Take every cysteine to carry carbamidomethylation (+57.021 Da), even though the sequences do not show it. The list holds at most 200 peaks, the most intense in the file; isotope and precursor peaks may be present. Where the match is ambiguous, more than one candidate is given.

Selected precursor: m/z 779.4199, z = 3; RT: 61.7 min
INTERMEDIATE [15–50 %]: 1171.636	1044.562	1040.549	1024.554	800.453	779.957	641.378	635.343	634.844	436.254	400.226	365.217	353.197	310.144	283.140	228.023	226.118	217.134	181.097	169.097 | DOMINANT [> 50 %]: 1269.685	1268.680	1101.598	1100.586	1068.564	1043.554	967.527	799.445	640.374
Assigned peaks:
799.445 → y6
400.226 → y6++
1043.554 → y8 +PF
1100.586 → y9 +G
1171.636 → y10 +A
1268.680 → y11 +P
634.844 → y11++
640.374 → b6
967.527 → b9 +PTE
1068.564 → b10 +T
169.097 → internal PA
226.118 → internal PAG
635.343 → y11++ isotope
641.378 → b6 isotope
800.453 → y6 isotope
1044.562 → y8 isotope
1101.598 → y9 isotope
1269.685 → y11 isotope
Suggested sequence: ARAEIVPTETPAGPFPLEVWR
Reliability: 90%
Chemical formula: C108H166N28O30
Calculated monoisotopic mass: 2335.2325 Da
Precursor error: +2.3 ppm
Intensity explained: 79%
Organism: Caulobacter vibrioides
Stretches of unproven order: A1-V6, P7-E9, P14-F15, P16-R21

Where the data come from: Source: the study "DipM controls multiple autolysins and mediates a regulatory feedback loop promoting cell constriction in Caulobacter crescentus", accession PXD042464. Source species: Caulobacter vibrioides. Conditions of this sample: strain: NA1000 derivative; material: cells; extract: anti-FLAG co-immunoprecipitation after formaldehyde crosslinking. Proteins were proteolysed with trypsin. Instrument and fragmentation method: Q Exactive Plus, HCD.